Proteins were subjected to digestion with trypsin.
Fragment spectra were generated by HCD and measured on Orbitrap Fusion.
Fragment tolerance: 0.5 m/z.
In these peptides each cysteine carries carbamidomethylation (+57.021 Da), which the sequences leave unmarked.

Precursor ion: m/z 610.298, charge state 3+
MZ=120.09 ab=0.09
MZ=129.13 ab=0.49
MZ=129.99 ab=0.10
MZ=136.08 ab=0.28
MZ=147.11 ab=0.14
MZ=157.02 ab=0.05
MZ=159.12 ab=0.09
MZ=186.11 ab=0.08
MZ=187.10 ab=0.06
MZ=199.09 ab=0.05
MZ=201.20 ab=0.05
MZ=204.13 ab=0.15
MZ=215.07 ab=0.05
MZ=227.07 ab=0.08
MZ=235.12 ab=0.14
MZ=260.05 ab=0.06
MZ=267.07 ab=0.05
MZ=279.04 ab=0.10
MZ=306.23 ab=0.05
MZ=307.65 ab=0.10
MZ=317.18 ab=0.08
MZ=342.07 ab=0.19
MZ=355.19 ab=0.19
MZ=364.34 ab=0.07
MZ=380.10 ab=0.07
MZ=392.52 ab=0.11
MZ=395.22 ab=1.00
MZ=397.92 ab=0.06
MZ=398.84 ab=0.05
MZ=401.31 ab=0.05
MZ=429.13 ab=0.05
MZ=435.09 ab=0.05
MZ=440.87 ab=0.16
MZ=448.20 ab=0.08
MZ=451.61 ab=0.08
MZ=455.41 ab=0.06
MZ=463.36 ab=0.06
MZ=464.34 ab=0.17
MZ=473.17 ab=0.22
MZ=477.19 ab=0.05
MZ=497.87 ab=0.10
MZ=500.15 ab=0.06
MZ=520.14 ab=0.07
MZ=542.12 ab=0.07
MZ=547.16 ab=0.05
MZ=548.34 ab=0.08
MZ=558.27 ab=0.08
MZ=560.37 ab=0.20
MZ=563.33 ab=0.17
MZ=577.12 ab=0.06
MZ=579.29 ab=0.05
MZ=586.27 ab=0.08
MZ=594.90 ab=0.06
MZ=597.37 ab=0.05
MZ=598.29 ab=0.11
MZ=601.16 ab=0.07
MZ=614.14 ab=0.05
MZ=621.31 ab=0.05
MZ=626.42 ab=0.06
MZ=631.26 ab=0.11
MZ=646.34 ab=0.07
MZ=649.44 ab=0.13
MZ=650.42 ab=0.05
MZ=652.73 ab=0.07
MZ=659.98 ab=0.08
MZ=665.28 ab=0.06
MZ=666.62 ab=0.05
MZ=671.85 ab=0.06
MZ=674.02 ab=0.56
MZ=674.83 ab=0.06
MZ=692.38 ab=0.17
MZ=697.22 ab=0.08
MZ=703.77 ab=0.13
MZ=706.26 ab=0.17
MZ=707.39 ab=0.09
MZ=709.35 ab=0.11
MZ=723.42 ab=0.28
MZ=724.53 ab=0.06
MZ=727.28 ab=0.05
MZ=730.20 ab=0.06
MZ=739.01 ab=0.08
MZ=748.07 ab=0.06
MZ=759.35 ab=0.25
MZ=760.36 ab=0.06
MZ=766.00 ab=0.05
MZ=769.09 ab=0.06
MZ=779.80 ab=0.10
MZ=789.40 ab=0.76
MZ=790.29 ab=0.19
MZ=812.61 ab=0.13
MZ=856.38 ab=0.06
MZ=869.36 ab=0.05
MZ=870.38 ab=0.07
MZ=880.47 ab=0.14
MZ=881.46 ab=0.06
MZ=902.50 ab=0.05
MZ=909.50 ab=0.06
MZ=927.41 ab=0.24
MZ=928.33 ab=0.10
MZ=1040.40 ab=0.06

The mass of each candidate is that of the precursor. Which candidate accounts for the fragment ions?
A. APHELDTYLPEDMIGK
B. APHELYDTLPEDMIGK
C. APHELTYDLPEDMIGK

The answer is APHELTYDLPEDMIGK, option C. Matches (b and y ions) = 17 for A, 17 for B and 19 for C.

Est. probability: 0.99
Peak assignments: {"y1-H2O": 129.13, "Y immonium": 136.08, "y1": 147.11, "y3++": 159.12, "y2-H2O": 186.11, "y2": 204.13, "b3": 306.23, "y3": 317.18, "y7++": 395.22, "y4": 448.20, "b8++": 464.34, "b5": 548.34, "b10-H2O++": 560.37, "y5": 563.33, "b6-H2O": 631.26, "b6": 649.44, "b6 M+1": 650.42, "y6": 692.38, "y7": 789.40, "y7 M+1": 790.29, "y8": 902.50, "b8": 927.41, "b8 M+1": 928.33}